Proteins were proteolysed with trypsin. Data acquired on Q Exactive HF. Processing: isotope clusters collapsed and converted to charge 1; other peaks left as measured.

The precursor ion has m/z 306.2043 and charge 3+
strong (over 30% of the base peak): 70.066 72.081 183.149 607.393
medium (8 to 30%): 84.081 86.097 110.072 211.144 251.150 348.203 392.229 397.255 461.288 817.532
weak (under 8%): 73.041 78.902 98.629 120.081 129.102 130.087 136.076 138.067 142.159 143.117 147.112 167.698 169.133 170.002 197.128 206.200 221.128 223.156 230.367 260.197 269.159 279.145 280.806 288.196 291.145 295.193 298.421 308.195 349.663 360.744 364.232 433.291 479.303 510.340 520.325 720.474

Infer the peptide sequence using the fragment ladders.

The 3+ precursor ion, m/z 306.2043, has neutral mass 915.591 Da.

y-ion series, C-terminus onward, starting at 19.018 (water plus a proton):
y1 147.112: +128.094 = K
y2 260.197: +113.085 = L/I
y3 397.255: +137.058 = H
y4 510.340: +113.085 = L/I
y5 607.393: +97.053 = P
y6 720.474: +113.081 = L/I
y7 817.532: +97.058 = P
Subtracting the last y ion from MH+: 99.07 = V

The match is the peptide VPLPLHLK. Its calculated mass is 915.591 Da. The masses do not tell L from I, so that choice is not read from the ladders.

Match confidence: 0.99
Annotated peaks: 147.112 is y1, 260.197 is y2, 397.255 is y3, 510.340 is y4, 607.393 is y5, 720.474 is y6, 360.744 is y6^2+, 817.532 is y7, 197.128 is b2, 129.102 is y1-H2O, 130.087 is y1-NH3, 169.133 is a2, 183.149 is int PL-CO, 211.144 is int PL, 223.156 is int LH-CO, 251.150 is int LH, 308.195 is int PLP, 348.203 is int PLH, 364.232 is int LHL, 461.288 is int LPLH, 70.066 is Imm-P, 72.081 is Imm-V, 84.081 is Imm-K-NH3, 86.097 is Imm-L/I, 110.072 is Imm-H